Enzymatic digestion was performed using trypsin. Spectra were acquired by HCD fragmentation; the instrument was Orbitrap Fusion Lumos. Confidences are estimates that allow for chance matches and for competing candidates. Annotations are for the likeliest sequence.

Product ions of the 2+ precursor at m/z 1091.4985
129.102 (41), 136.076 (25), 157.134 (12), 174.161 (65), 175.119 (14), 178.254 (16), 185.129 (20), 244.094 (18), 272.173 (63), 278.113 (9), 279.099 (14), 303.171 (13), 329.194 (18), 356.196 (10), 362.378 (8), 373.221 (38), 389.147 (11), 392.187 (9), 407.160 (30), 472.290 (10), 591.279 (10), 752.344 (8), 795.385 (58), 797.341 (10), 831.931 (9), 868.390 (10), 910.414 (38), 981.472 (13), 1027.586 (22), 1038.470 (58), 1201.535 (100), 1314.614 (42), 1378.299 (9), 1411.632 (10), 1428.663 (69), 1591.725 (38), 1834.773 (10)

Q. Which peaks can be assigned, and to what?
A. 175.119 -> y1 +R, 272.173 -> y2 +P, 373.221 -> y3 +T, 472.290 -> y4 +V, 795.385 -> y6 +C(cam)Y, 910.414 -> y7 +D, 1038.470 -> y8 +Q, 1201.535 -> y9 +Y, 1314.614 -> y10 +L, 1428.663 -> y11 +N, 1591.725 -> y12 +Y, 185.129 -> b2 +AL, 591.279 -> b5 +YDQ, 868.390 -> b7 +YN, 981.472 -> b8 +L, 356.196 -> y3-17, 1411.632 -> y11-17, 157.134 -> a2, 244.094 -> int(DQ), 278.113 -> int(YN), 279.099 -> int(YD), 407.160 -> int(YDQ), 136.076 -> Imm-Y

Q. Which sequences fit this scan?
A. ALYDQYNLYQDC(cam)YVTPR
Conf.: near certain

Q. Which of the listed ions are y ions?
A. y1, y2, y3, y4, y6, y7, y8, y9, y10, y11 and y12.

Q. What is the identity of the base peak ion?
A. Ion: y9. m/z: 1201.535. Corresponds to the last 9 residues (YQDCYVTPR), charge 1+.

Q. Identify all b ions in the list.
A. b2, b5, b7 and b8.

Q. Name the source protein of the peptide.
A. Carboxypeptidase (ctsa-2, Q94269), residues 1933 to 1949.